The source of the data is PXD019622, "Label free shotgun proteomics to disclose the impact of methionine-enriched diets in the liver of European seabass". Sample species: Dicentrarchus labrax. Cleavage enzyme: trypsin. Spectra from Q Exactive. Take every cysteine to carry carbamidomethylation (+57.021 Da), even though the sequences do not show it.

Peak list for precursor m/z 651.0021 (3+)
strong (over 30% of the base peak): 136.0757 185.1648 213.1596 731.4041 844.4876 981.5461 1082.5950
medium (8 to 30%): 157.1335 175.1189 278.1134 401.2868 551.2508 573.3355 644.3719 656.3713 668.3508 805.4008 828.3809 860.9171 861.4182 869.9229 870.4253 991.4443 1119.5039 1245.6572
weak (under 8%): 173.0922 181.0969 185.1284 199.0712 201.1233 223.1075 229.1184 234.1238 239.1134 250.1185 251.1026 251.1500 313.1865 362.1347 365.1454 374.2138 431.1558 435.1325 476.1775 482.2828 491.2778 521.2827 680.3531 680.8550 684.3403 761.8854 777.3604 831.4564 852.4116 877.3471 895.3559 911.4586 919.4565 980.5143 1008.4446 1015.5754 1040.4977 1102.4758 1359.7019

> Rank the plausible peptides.
IVESYNYTHLSAGDLLR, 99%

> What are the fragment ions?
  136.08 Y immonium
  175.12 y1
  185.16 a2
  201.12 internal-LS
  213.16 b2
  223.11 internal-SY-28
  229.12 internal-VE
  239.11 internal-TH
  250.12 internal-YN-28
  251.10 internal-SY
  251.15 internal-HL
  278.11 internal-YN
  365.15 internal-SYN
  401.29 y3
  491.28 y9^2+
  573.34 y5
  644.37 y6
  680.35 y12^2+
  680.86 y12^2+ M+1
  731.40 y7
  761.89 y13^2+
  805.40 y14^2+
  844.49 y8
  860.92 y15-18^2+
  861.42 y15-18^2+ M+1
  869.92 y15^2+
  870.43 y15^2+ M+1
  919.46 y16^2+
  981.55 y9
  1082.60 y10
  1245.66 y11
  1359.70 y12

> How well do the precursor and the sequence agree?
Theory gives m/z 651.0022; the error is then -0.1 ppm.

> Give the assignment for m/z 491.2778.
The ion y9^2+ gives the peak at m/z 491.2778; it corresponds to the last 9 residues (HLSAGDLLR), charge 2+.

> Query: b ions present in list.
b2.

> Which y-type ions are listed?
y1, y3, y5, y6, y7, y8, y9, y10, y11, y12, y13, y14, y15 and y16.